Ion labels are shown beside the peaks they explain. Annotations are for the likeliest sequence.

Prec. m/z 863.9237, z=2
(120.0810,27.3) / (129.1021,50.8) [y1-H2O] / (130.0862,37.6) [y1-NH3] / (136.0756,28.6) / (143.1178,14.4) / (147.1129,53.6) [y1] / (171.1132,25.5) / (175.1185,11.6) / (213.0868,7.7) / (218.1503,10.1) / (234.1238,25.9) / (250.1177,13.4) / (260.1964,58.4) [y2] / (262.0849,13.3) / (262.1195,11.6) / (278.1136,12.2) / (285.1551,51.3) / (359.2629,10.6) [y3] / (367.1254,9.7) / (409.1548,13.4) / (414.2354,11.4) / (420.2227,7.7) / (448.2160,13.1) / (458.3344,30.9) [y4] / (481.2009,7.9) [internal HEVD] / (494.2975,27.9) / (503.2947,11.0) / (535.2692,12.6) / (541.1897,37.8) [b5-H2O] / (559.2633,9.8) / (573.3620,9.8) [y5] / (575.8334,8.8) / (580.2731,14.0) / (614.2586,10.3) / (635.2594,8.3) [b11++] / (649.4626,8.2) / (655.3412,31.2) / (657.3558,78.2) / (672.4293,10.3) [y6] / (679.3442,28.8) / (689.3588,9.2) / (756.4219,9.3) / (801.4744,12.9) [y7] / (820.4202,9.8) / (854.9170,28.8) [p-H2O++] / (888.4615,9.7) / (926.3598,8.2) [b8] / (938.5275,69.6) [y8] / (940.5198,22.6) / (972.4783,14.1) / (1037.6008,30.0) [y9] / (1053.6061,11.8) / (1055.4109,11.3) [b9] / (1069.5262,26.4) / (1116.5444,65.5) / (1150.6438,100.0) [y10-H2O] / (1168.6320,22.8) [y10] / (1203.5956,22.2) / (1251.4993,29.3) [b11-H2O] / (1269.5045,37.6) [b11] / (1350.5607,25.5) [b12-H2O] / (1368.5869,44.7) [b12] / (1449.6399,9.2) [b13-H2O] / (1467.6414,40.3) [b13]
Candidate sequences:
  EEGNEMVHEVDVVIK: 99%
Formula: C73H119N19O27S
Theoretical neutral mass: 1725.8244 Da
Error: +4.9 ppm
Matched intensity: 51%
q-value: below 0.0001
Protein match: Coagulation factor X (F10, O88947)
Position in protein: 293-307
Order not fixed by the main ion series: E1-E5

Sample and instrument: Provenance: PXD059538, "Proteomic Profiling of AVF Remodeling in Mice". The sample material stems from Mus musculus. Conditions of this sample: material: inferior vena cava tissue; time: postoperative day 7. Protein digestion was performed with trypsin. Run on Q Exactive HF.